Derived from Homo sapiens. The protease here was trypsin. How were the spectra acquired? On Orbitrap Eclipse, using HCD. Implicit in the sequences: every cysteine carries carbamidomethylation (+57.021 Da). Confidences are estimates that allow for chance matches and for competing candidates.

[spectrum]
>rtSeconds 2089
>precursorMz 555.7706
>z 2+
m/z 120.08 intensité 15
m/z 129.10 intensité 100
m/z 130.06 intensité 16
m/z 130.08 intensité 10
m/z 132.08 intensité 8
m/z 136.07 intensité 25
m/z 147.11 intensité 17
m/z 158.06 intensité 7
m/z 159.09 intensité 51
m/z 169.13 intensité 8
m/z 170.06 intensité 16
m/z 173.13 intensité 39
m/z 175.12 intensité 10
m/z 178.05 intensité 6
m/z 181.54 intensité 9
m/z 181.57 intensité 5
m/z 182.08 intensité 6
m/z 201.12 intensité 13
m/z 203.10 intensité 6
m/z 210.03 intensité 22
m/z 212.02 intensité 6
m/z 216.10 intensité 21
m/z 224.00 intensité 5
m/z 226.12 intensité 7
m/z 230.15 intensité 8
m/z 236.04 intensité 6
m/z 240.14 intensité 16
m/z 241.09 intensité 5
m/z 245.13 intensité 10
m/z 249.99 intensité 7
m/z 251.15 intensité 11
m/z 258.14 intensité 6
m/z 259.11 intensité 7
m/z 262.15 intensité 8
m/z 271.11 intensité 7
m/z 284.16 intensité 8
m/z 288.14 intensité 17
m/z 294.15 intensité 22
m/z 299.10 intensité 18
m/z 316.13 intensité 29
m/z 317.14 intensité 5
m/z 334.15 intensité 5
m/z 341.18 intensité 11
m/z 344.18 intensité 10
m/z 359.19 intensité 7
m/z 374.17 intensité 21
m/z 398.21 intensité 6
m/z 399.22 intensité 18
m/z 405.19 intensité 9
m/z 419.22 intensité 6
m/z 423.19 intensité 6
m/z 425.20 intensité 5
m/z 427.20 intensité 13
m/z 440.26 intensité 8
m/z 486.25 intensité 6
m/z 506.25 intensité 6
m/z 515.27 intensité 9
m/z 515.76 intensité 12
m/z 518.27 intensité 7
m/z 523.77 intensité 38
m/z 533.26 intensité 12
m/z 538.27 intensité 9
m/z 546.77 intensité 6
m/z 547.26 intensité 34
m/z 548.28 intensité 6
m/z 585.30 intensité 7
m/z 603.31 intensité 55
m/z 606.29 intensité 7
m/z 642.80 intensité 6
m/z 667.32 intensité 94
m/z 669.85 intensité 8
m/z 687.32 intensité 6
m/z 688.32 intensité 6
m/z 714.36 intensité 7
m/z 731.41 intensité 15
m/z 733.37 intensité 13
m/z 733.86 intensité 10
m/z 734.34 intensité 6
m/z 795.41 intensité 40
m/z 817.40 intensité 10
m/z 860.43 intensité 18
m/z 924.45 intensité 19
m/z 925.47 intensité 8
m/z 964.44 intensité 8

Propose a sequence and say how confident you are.
1) WEKPFEM(ox)K (confidence 99%)

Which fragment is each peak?
147.11: y1 +K, 294.15: y2 +M(ox), 423.19: y3 +E, 667.32: y5 +PF, 334.15: y5²⁺, 795.41: y6 +K, 398.21: y6²⁺, 924.45: y7 +E, 316.13: b2 +WE, 817.40: b6, 964.44: b7 +M(ox), 129.10: y1-H2O, 130.08: y1-NH3, 230.15: y2-CH4SO, 359.19: y3-CH4SO, 405.19: y3-H2O, 603.31: y5-CH4SO, 731.41: y6-CH4SO, 427.20: b3-NH3, 288.14: a2, 523.77: parent-CH4SO²⁺, 547.26: parent-NH3²⁺, 374.17: internal-PFE, 120.08: Imm-F, 159.09: Imm-W

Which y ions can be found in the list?
y1, y2, y3, y5, y6 and y7.